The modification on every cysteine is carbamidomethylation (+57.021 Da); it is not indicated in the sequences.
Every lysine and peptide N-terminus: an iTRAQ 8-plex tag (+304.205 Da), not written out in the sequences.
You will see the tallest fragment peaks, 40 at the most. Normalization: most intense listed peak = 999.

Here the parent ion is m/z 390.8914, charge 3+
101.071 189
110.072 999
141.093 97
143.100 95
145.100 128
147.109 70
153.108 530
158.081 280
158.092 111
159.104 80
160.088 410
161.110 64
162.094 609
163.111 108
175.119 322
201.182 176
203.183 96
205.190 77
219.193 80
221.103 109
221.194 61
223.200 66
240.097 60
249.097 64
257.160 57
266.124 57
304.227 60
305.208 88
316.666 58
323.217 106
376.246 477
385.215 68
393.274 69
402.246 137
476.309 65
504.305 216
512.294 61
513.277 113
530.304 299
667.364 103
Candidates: {"AQHQQVR": "near certain"}
Modifications: only the fixed ones | Molecular formula: C42[13C]7H83N18[15N]O14 | Precursor error: -4.1 ppm | Bonds covered: 5 of 6 | Source protein: Small ribosomal subunit protein eS1 (RPS3A, P61247) | Organism: Homo sapiens | Measured neutral mass: 1169.652 Da | Cleavage: one end was not made by the enzyme | Stretches of unproven order: Q5-V6
Assignments: {"Imm-Q": 101.07, "Imm-H": 110.07, "y1-NH3": 158.09, "y1": 175.12, "y2-NH3": 257.16, "int(QH)": 266.12, "b1": 376.25, "b4++": 385.22, "y3": 402.25, "a2": 476.31, "b2": 504.31, "y4-H2O": 512.29, "y4-NH3": 513.28, "y4": 530.30, "y5": 667.36}

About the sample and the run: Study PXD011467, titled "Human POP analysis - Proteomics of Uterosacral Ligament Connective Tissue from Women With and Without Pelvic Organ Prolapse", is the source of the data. The biological source of the sample is Homo sapiens. Experimental condition: material: uterosacral ligament connective tissue. The digestion used trypsin. The measurements were made on Q Exactive.